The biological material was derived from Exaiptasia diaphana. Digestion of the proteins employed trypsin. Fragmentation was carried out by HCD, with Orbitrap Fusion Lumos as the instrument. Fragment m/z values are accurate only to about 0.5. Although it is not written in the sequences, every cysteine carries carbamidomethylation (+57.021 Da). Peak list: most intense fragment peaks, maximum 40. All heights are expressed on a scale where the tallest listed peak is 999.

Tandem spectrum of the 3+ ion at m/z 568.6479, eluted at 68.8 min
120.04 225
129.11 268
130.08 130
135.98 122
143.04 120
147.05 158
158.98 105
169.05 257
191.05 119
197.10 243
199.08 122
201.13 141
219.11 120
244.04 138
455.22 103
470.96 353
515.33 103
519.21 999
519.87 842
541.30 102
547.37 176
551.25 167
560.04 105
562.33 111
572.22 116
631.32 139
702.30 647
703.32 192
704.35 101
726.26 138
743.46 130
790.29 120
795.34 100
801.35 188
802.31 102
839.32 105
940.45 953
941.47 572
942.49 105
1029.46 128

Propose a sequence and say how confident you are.
* M[+15.9949]ATELLDLVAQDKLK	99%

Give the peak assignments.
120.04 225 a1
129.11 268 y1-18
130.08 130 unknown
135.98 122 unknown
143.04 120 unknown
147.05 158 y1
158.98 105 unknown
169.05 257 unknown
191.05 119 a2
197.10 243 unknown
199.08 122 unknown
201.13 141 unknown
219.11 120 b2
244.04 138 unknown
455.22 103 unknown
470.96 353 unknown
515.33 103 y9^2+
519.21 999 unknown
519.87 842 y14^3+
541.30 102 unknown
547.37 176 unknown
551.25 167 unknown
560.04 105 unknown
562.33 111 b5
572.22 116 y10^2+
631.32 139 y5
702.30 647 y6
703.32 192 y6 isotope
704.35 101 unknown
726.26 138 unknown
743.46 130 y13^2+
790.29 120 b7
795.34 100 unknown
801.35 188 y7
802.31 102 y7 isotope
839.32 105 unknown
940.45 953 unknown
941.47 572 unknown
942.49 105 unknown
1029.46 128 y9